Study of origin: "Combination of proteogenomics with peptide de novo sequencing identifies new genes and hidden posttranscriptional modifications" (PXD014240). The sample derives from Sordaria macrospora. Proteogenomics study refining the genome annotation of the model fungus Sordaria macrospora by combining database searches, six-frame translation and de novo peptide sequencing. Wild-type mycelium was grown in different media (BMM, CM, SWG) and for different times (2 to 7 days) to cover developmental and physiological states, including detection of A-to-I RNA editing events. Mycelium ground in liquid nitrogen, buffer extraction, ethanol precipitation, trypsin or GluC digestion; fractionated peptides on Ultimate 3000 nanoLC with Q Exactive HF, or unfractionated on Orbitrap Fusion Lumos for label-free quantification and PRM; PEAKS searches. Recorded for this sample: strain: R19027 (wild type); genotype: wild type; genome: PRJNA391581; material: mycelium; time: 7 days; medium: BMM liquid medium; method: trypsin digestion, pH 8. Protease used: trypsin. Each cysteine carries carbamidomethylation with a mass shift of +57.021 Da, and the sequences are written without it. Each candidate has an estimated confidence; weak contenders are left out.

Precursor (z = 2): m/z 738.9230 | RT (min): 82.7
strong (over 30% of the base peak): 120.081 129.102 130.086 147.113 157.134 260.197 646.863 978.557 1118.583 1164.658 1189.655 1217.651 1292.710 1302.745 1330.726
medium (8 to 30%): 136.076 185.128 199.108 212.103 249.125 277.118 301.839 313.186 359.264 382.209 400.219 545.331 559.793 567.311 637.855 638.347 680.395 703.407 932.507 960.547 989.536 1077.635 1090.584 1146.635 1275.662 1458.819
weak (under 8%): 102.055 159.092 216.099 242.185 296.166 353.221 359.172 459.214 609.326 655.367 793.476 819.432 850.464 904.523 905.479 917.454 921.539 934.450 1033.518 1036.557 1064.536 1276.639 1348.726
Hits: no reliable match